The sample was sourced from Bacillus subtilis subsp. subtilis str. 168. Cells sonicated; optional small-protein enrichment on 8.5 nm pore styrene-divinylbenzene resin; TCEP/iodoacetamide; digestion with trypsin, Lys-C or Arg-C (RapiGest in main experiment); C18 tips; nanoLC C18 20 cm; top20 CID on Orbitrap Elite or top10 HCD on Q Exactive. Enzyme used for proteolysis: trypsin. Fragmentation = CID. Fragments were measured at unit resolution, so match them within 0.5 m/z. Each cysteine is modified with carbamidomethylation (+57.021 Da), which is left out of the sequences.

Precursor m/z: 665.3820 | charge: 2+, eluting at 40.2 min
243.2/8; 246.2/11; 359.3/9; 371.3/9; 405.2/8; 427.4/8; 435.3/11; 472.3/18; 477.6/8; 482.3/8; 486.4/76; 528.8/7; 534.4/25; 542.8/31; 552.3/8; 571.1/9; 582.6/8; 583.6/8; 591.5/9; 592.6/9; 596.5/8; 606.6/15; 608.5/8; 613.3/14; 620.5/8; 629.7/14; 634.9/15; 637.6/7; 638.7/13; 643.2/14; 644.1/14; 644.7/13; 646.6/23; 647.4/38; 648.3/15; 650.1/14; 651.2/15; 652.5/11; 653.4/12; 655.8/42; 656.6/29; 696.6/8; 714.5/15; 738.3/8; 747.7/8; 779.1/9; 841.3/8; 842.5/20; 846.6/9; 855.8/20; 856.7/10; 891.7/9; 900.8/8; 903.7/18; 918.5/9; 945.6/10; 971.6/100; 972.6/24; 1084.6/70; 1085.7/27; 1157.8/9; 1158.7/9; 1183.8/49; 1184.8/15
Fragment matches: none made
Suggested sequence: no reliable match
Precursor neutral mass: 1328.749 Da